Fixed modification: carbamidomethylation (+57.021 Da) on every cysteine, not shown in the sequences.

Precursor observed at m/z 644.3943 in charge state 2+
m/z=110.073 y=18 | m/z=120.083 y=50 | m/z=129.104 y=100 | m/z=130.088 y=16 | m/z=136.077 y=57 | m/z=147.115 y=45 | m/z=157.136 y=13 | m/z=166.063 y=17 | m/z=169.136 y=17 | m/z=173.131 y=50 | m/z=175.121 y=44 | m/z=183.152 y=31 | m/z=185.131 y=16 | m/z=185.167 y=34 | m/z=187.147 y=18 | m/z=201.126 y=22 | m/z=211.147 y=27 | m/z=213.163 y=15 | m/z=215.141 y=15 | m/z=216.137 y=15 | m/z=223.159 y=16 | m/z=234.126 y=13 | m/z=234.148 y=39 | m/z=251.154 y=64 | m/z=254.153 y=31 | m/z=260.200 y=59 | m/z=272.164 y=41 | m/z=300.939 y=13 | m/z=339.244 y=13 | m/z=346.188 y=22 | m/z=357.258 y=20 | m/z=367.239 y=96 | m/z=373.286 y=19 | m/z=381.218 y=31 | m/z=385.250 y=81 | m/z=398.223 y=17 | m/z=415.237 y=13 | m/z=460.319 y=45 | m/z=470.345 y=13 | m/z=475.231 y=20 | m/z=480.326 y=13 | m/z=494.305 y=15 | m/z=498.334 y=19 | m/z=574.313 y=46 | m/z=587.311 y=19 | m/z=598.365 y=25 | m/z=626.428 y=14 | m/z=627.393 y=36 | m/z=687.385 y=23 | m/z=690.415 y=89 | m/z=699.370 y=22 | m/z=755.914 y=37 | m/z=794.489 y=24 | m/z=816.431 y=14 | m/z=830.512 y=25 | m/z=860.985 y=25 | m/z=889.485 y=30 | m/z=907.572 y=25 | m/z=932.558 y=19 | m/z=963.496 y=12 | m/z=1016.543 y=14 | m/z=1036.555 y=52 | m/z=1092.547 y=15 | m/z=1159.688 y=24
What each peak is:
| m/z | ion |
|---|---|
| 147.115 | y(1) |
| 234.148 | y(2) |
| 381.218 | y(3) |
| 494.305 | y(4) |
| 932.558 | y(8) |
| 1159.688 | y(11) |
| 598.365 | b(6) |
| 794.489 | b(8) |
| 907.572 | b(9) |
| 129.104 | y(1)-H2O |
| 130.088 | y(1)-NH3 |
| 216.137 | y(2)-H2O |
| 120.083 | F immonium |
Call: KGAVEIPVLFSK
P(correct): 99%
PTMs: none
Formula: C61H102N14O16
Calculated mass: 1286.7598 Da
Bonds covered: 7 of 11
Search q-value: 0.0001
Protein: YceG family protein (RAK27_13150, A0AAW9JY96)

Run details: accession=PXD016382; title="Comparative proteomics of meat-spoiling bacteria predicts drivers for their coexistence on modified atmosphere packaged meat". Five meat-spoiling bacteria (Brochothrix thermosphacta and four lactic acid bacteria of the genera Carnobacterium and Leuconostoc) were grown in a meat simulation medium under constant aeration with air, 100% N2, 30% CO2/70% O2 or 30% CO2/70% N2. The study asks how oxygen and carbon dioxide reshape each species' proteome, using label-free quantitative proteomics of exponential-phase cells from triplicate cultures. Recorded for this sample: material: bacterial cells; medium: meat simulation medium; time: exponential growth phase. The sample was digested using trypsin. Instrument: Q Exactive HF-X; fragmentation: HCD.